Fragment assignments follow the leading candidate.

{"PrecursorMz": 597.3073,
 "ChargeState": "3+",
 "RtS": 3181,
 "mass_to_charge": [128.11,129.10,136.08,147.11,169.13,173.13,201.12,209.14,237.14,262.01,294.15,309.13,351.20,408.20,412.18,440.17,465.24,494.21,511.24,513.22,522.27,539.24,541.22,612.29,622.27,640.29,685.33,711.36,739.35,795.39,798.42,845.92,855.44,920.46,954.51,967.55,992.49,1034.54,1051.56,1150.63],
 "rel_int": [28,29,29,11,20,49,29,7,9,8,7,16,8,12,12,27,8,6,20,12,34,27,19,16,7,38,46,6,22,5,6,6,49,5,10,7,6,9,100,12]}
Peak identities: 1051.56 [y10] | 855.44 [y8] | 173.13 [a2] | 685.33 [y6] | 640.29 [b6] | 522.27 [y5] | 136.08 [imm. Y] | 129.10 [y1-H2O] | 201.12 [b2] | 440.17 [int. MNGH] | 739.35 [b7] | 612.29 [a6] | 309.13 [int. NGH] | 408.20 [int. NGHV] | 1150.63 [y11] | 147.11 [y1] | 954.51 [y9] | 1034.54 [y10-NH3] | 237.14 [int. HV] | 351.20 [y3] | 465.24 [y4] | 622.27 [b6-H2O] | 209.14 [int. HV-CO] | 845.92 [y16²⁺] | 992.49 [b10] | 798.42 [y7] | 711.36 [b14-H2O²⁺] | 795.39 [y15²⁺]
Candidates, best first:
1) VTMNGHVPVGLYGNGFK (0.99)
Elemental formula: C81H124N22O22S | Calculated mass: 1788.8981 Da | Mass error: +1.1 ppm | Explained intensity: 78% | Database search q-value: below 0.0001 | Protein: MORC family CW-type zinc finger protein 3 (Morc3, F7BJB9) | Position in protein: 89-105 | Precursor neutral mass: 1788.900 Da | Residues the ladder does not order: M3-H6, G15-F16

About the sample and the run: This one is from Mus musculus. Cleavage enzyme: trypsin. Which instrument and fragmentation? Q Exactive HF-X and HCD.